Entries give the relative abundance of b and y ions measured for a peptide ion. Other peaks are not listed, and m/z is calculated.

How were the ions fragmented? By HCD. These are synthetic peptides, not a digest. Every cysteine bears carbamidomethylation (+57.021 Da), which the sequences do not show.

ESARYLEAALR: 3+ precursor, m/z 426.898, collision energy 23
-----
1) 175.119 / 8 [y1]
2) 180.124 / 2 [y3(2+)]
3) 215.642 / 8 [y4(2+)]
4) 217.082 / 1 [b2]
5) 280.164 / 1 [y5(2+)]
6) 288.203 / 15 [y2]
7) 336.706 / 2 [y6(2+)]
8) 359.240 / 37 [y3]
9) 360.687 / 1 [b6(2+)]
10) 425.209 / 2 [b7(2+)]
11) 430.277 / 93 [y4]
12) 496.288 / 5 [y8(2+)]
13) 531.806 / 21 [y9(2+)]
14) 559.320 / 100 [y5]
15) 575.322 / 17 [y10(2+)]
16) 607.283 / 2 [b5]
17) 672.404 / 3 [y6]
18) 720.367 / 3 [b6]
19) 849.410 / 2 [b7]
-----

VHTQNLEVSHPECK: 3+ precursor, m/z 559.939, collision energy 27
-----
1) 147.113 / 10 [y1]
2) 237.135 / 63 [b2]
3) 307.143 / 14 [y2]
4) 335.652 / 10 [y5(2+)]
5) 338.182 / 8 [b3]
6) 379.169 / 10 [y6(2+)]
7) 411.709 / 2 [b7(2+)]
8) 428.703 / 10 [y7(2+)]
9) 533.239 / 49 [y4]
10) 549.766 / 2 [y9(2+)]
11) 573.289 / 3 [b10(2+)]
12) 580.284 / 14 [b5]
13) 606.788 / 10 [y10(2+)]
14) 670.298 / 10 [y5]
15) 670.817 / 10 [y11(2+)]
16) 686.336 / 10 [b12(2+)]
17) 721.341 / 100 [y12(2+)]
18) 757.330 / 22 [y6]
19) 766.352 / 11 [b13(2+)]
20) 789.870 / 3 [y13(2+)]
21) 822.410 / 16 [b7]
22) 856.398 / 14 [y7]
23) 985.441 / 10 [y8]
24) 1008.511 / 3 [b9]
25) 1098.525 / 2 [y9]
26) 1212.568 / 6 [y10]
-----

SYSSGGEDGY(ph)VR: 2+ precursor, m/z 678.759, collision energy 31
-----
1) 175.119 / 18 [y1]
2) 251.103 / 65 [b2]
3) 274.187 / 5 [y2]
4) 338.135 / 19 [b3]
5) 466.679 / 5 [y8(2+)]
6) 510.195 / 3 [y9(2+)]
7) 517.217 / 3 [y3]
8) 553.711 / 9 [y10(2+)]
9) 574.238 / 57 [y4]
10) 689.265 / 57 [y5]
11) 818.308 / 18 [y6]
12) 875.329 / 49 [y7]
13) 932.351 / 93 [y8]
14) 1019.383 / 71 [y9]
15) 1106.415 / 100 [y10]
-----

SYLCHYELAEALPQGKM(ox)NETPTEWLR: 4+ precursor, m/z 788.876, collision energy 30
-----
1) 175.119 / 11 [y1]
2) 251.103 / 8 [b2]
3) 288.203 / 3 [y2]
4) 401.216 / 20 [y6(2+)]
5) 474.282 / 10 [y3]
6) 477.195 / 2 [b7(2+)]
7) 533.737 / 6 [b8(2+)]
8) 568.279 / 15 [y14(3+)]
9) 569.255 / 14 [b9(2+)]
10) 603.325 / 7 [y4]
11) 633.777 / 22 [b10(2+)]
12) 661.276 / 3 [b5]
13) 669.295 / 13 [b11(2+)]
14) 704.373 / 11 [y5]
15) 739.359 / 8 [y12(2+)]
16) 801.425 / 80 [y6]
17) 824.340 / 7 [b6]
18) 851.914 / 100 [y14(2+)]
19) 902.473 / 26 [y7]
20) 908.457 / 3 [y15(2+)]
21) 953.382 / 21 [b7]
22) 1031.516 / 8 [y8]
23) 1066.466 / 22 [b8]
24) 1137.503 / 15 [b9]
25) 1266.546 / 18 [b10]
26) 1292.594 / 7 [y10]
27) 1337.583 / 29 [b11]
28) 1450.667 / 8 [b12]
29) 1451.697 / 7 [y24(2+)]
-----

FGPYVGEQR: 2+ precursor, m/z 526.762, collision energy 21
-----
1) 205.097 / 4 [b2]
2) 302.150 / 1 [b3]
3) 303.178 / 3 [y2]
4) 424.717 / 100 [y7(2+)]
5) 432.220 / 2 [y3]
6) 453.227 / 14 [y8(2+)]
7) 465.213 / 4 [b4]
8) 489.242 / 28 [y4]
9) 564.282 / 12 [b5]
10) 588.310 / 11 [y5]
11) 751.373 / 4 [y6]
12) 848.426 / 5 [y7]
13) 905.448 / 4 [y8]
-----

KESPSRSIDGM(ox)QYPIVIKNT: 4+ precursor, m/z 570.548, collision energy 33
-----
1) 120.066 / 8 [y1]
2) 234.108 / 7 [y2]
3) 258.145 / 5 [b2]
4) 345.177 / 8 [b3]
5) 362.203 / 36 [y3]
6) 392.750 / 33 [y7(2+)]
7) 402.192 / 16 [b11(3+)]
8) 443.243 / 3 [b8(2+)]
9) 444.879 / 3 [b12(3+)]
10) 474.282 / 2 [y8(2+)]
11) 475.287 / 25 [y4]
12) 499.233 / 7 [b13(3+)]
13) 500.757 / 13 [b9(2+)]
14) 529.262 / 75 [b5]
15) 574.356 / 28 [y5]
16) 602.785 / 75 [b11(2+)]
17) 666.814 / 100 [b12(2+)]
18) 687.440 / 8 [y6]
19) 748.346 / 20 [b13(2+)]
20) 784.493 / 49 [y7]
21) 853.414 / 2 [b15(2+)]
22) 1000.506 / 3 [b9]
23) 1204.563 / 3 [b11]
-----

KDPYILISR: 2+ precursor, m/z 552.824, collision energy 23
-----
1) 244.129 / 38 [b2]
2) 262.151 / 2 [y2]
3) 375.235 / 3 [y3]
4) 431.263 / 36 [y7(2+)]
5) 488.319 / 9 [y4]
6) 488.777 / 10 [y8(2+)]
7) 504.245 / 2 [b4]
8) 601.403 / 7 [y5]
9) 617.329 / 4 [b5]
10) 730.413 / 1 [b6]
11) 764.466 / 4 [y6]
12) 843.497 / 2 [b7]
13) 861.519 / 100 [y7]
14) 976.546 / 40 [y8]
-----

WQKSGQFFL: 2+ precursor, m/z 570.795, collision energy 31
-----
1) 132.102 / 46 [y1]
2) 279.170 / 100 [y2]
3) 315.145 / 31 [b2]
4) 431.714 / 9 [b7(2+)]
5) 530.272 / 19 [b4]
6) 587.294 / 10 [b5]
7) 715.352 / 23 [b6]
8) 826.446 / 80 [y7]
9) 862.421 / 73 [b7]
10) 954.504 / 18 [y8]
-----

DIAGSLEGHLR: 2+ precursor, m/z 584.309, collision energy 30
-----
1) 175.119 / 14 [y1]
2) 229.118 / 69 [b2]
3) 288.203 / 8 [y2]
4) 300.155 / 16 [b3]
5) 357.177 / 6 [b4]
6) 362.709 / 3 [y6(2+)]
7) 406.225 / 11 [y7(2+)]
8) 425.262 / 5 [y3]
9) 434.735 / 25 [y8(2+)]
10) 444.209 / 5 [b5]
11) 470.254 / 77 [y9(2+)]
12) 482.283 / 30 [y4]
13) 526.796 / 6 [y10(2+)]
14) 611.326 / 34 [y5]
15) 724.410 / 23 [y6]
16) 811.442 / 25 [y7]
17) 868.464 / 72 [y8]
18) 880.416 / 2 [b9]
19) 939.501 / 100 [y9]
20) 993.500 / 3 [b10]
-----

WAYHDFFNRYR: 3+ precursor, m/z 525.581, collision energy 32
-----
1) 175.119 / 8 [y1]
2) 258.124 / 16 [b2]
3) 338.182 / 4 [y2]
4) 451.735 / 46 [y6(2+)]
5) 509.249 / 26 [y7(2+)]
6) 541.230 / 1 [b8(2+)]
7) 577.778 / 51 [y8(2+)]
8) 659.310 / 94 [y9(2+)]
9) 694.828 / 100 [y10(2+)]
10) 902.463 / 6 [y6]
11) 1017.490 / 3 [y7]
-----

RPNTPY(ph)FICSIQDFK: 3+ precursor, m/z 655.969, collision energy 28
-----
1) 147.113 / 15 [y1]
2) 254.161 / 29 [b2]
3) 294.181 / 27 [y2]
4) 405.171 / 23 [b6(2+)]
5) 409.208 / 8 [y3]
6) 449.210 / 25 [y7(2+)]
7) 469.252 / 20 [b4]
8) 478.705 / 26 [b7(2+)]
9) 535.247 / 6 [b8(2+)]
10) 537.267 / 18 [y4]
11) 650.351 / 17 [y5]
12) 737.383 / 70 [y6]
13) 809.334 / 41 [b6]
14) 897.413 / 100 [y7]
15) 956.403 / 91 [b7]
16) 1010.498 / 16 [y8]
17) 1069.487 / 38 [b8]
18) 1157.566 / 7 [y9]
-----

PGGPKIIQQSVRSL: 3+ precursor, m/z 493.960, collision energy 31
-----
1) 132.102 / 12 [y1]
2) 155.081 / 13 [b2]
3) 212.103 / 9 [b3]
4) 219.134 / 4 [y2]
5) 275.671 / 12 [b6(2+)]
6) 332.213 / 15 [b7(2+)]
7) 375.235 / 19 [y3]
8) 396.242 / 13 [b8(2+)]
9) 437.251 / 19 [b5]
10) 460.272 / 7 [b9(2+)]
11) 474.303 / 25 [y4]
12) 503.788 / 4 [b10(2+)]
13) 550.335 / 18 [b6]
14) 561.336 / 80 [y5]
15) 631.372 / 4 [b12(2+)]
16) 634.888 / 9 [y11(2+)]
17) 663.419 / 30 [b7]
18) 689.394 / 59 [y6]
19) 691.909 / 100 [y13(2+)]
20) 791.477 / 15 [b8]
21) 817.453 / 39 [y7]
22) 930.537 / 16 [y8]
23) 1043.621 / 5 [y9]
-----

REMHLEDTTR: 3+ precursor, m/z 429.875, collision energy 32
-----
1) 175.119 / 30 [y1]
2) 276.167 / 6 [y2]
3) 277.629 / 47 [b4(2+)]
4) 286.151 / 14 [b2]
5) 334.171 / 7 [b5(2+)]
6) 377.214 / 38 [y3]
7) 398.692 / 7 [b6(2+)]
8) 417.191 / 54 [b3]
9) 436.217 / 6 [y7(2+)]
10) 456.206 / 10 [b7(2+)]
11) 492.241 / 46 [y4]
12) 501.737 / 2 [y8(2+)]
13) 554.250 / 100 [b4]
14) 566.259 / 2 [y9(2+)]
15) 621.284 / 85 [y5]
16) 667.334 / 2 [b5]
17) 734.368 / 38 [y6]
18) 871.427 / 2 [y7]
-----